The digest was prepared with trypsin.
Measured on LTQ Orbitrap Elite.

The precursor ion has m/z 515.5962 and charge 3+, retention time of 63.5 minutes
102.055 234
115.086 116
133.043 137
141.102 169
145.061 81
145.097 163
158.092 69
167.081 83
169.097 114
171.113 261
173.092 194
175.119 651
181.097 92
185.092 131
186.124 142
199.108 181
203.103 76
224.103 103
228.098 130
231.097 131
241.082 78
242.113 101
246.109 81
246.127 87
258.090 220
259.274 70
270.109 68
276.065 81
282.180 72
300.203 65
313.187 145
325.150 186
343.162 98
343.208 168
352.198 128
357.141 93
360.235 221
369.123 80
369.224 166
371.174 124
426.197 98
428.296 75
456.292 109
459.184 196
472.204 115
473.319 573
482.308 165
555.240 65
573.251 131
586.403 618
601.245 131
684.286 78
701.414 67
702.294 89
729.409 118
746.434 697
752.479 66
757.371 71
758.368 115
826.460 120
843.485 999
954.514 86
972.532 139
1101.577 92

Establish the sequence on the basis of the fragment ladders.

Given a precursor m/z of 515.5962 and a charge of 3+, the neutral mass equals 1543.767 Da.

Start at 19.018 (water plus a proton) and follow the y series from the C-terminus:
y1 175.119: +156.101 = R
y2 360.235: +185.116 = K(+57.02)
y3 473.319: +113.084 = L/I
y4 586.403: +113.084 = L/I
y5 746.434: +160.031 = C(+57.02)
y6 843.485: +97.051 = P
y7 972.532: +129.047 = E
y8 1101.577: +129.045 = E
From the end of the y ladder to the whole peptide (MH+): 443.20 = a stretch of undetermined residues

b series, read from the N-terminus, beginning at a proton (1.007):
b2 199.108: +198.101 = a gap (could be P + T, in either order)
b4 343.162: +144.054 = a gap (could be G + S, in either order)
b6 573.251: +230.089 = a gap (could be E + T, or M + V, in either order)
b7 702.294: +129.043 = E

Across the two ladders, b 343.162 to the complement of y 1101.577: 101.04 = T

Result: <gap 198.101><gap 144.054>TEEPC(cam)LLK(cam)R, incomplete where a mass is shown. L stands for leucine or isoleucine, which have the same mass.

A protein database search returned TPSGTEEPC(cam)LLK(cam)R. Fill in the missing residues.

198.101 Da is TP, whose residues add up to 198.100.
144.054 Da is SG, whose residues add up to 144.053.
Its calculated mass is 1543.766 Da, and the precursor gives 1543.767.

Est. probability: 0.90
Fragment assignments:
Imm-E	102.055
Imm-C(cam)	133.043
int(SG)	145.061
y1-NH3	158.092
int(PS-H2O)	167.081
a2	171.113
y1	175.119
b2-H2O	181.097
int(PS)	185.092
b2	199.108
int(TE-CO)	203.103
int(PSG-H2O)	224.103
int(SGT-H2O)	228.098
int(TE)	231.097
int(PSG)	242.113
int(SGT)	246.109
int(PC(cam))	258.090
b4-H2O	325.150
b4	343.162
y2-NH3	343.208
y2	360.235
int(PC(cam)L)	371.174
b5-H2O	426.197
y3-NH3	456.292
int(PSGTE)	472.204
y3	473.319
b6-H2O	555.240
b6	573.251
y4	586.403
int(PSGTEE)	601.245
b7-H2O	684.286
b7	702.294
y5-NH3	729.409
y5	746.434
y6-NH3	826.460
y6	843.485
y7-H2O	954.514
y7	972.532
y8	1101.577